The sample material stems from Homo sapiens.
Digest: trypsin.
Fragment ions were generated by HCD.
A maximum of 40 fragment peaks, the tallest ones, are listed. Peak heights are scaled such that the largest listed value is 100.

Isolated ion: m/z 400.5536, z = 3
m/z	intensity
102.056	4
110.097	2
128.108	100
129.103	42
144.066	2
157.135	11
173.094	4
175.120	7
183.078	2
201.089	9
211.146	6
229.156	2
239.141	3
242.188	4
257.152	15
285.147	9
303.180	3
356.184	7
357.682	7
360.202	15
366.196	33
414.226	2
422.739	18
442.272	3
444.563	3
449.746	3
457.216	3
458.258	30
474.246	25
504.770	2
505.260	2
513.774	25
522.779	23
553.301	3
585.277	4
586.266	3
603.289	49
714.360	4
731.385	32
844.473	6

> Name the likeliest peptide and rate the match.
[Acetyl]-LEALKENGGAR (99%)

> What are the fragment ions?
128.108: a1
603.289: y6
366.196: y7^2+
731.385: y7
458.258: y9^2+
474.246: y5
513.774: y10-H2O^2+
522.779: y10^2+
422.739: y8^2+
257.152: a2
360.202: y4
285.147: b2
201.089: internal EA
356.184: b3
357.682: y7-NH3^2+
175.120: y1
844.473: y8
102.056: imm. E
714.360: y7-NH3
173.094: internal EA-CO
585.277: y6-H2O
242.188: internal LK
457.216: y5-NH3
303.180: y3
586.266: y6-NH3
442.272: internal EALK
449.746: y9-NH3^2+
414.226: y8-NH3^2+
183.078: internal EA-H2O

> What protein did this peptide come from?
Apolipoprotein A-I (APOA1, P02647), residues 202 to 212.